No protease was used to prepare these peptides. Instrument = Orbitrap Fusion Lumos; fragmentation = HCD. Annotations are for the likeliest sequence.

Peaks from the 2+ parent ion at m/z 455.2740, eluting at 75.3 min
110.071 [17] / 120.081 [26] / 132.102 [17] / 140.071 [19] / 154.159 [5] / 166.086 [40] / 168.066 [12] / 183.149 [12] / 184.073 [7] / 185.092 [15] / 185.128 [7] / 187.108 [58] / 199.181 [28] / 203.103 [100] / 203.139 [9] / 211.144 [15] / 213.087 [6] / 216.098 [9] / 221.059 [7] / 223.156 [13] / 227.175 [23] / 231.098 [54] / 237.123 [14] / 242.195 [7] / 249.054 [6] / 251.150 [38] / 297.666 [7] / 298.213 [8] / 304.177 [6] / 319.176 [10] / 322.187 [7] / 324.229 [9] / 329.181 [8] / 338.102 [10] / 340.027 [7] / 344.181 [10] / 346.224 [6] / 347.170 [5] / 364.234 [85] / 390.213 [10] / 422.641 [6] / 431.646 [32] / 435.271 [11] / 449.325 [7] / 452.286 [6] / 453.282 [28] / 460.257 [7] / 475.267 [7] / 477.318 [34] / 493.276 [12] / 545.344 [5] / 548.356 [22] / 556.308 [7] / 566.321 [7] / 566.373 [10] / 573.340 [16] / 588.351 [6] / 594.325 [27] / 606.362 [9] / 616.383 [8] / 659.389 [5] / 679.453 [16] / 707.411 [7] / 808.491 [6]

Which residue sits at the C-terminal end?
Leucine or isoleucine, symbol L/I.

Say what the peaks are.
132.102 y1, 203.139 y2, 453.282 y4, 679.453 y6, 808.491 y7, 231.098 b2, 344.181 b3, 594.325 b5, 297.666 b5(2+), 707.411 b6, 185.128 y2-18, 298.213 y3-18, 435.271 y4-18, 213.087 b2-18, 203.103 a2, 322.187 internal HIA, 364.234 internal LIH, 477.318 internal LIHI, 493.276 internal ELIH, 110.071 imm H

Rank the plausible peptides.
TELIHIAL (0.99)